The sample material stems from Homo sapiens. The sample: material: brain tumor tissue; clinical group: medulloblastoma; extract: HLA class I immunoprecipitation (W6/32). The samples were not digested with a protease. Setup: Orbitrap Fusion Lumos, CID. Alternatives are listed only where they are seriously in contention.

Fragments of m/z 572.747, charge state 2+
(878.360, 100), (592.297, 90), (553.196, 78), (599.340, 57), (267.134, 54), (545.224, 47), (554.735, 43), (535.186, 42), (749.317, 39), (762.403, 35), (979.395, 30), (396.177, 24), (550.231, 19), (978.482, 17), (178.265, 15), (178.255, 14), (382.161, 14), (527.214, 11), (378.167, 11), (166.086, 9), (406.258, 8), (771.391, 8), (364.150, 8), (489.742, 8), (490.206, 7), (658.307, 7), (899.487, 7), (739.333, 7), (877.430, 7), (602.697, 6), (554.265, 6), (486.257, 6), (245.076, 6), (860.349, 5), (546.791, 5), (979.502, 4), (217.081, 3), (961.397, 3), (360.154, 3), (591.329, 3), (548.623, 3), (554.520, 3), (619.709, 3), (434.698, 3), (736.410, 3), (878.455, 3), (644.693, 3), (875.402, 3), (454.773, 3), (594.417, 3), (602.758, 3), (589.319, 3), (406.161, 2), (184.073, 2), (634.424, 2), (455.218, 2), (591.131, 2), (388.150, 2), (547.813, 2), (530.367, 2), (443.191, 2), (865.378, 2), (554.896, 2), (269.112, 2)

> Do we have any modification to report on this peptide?
Yes, as follows: oxidation on M4.

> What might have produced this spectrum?
- EEFM(+15.99)PVETF: firm, 99%

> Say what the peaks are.
m/z 166.086: y1
m/z 267.134: y2
m/z 378.167: a3
m/z 388.150: b3-H2O
m/z 396.177: y3
m/z 406.161: b3
m/z 535.186: b4-H2O
m/z 553.196: b4
m/z 592.297: y5
m/z 739.333: y6
m/z 749.317: b6
m/z 860.349: b7-H2O
m/z 878.360: b7
m/z 961.397: b8-H2O
Looks chimeric with: DEKLLYDTF (2+, m/z 572.28): b2 245.076, y3 382.161, b4 486.257, y4 545.224, b5 599.340, y5 658.307, b6 762.403, y6 771.391, b7 877.430, y7 899.487, b8 978.482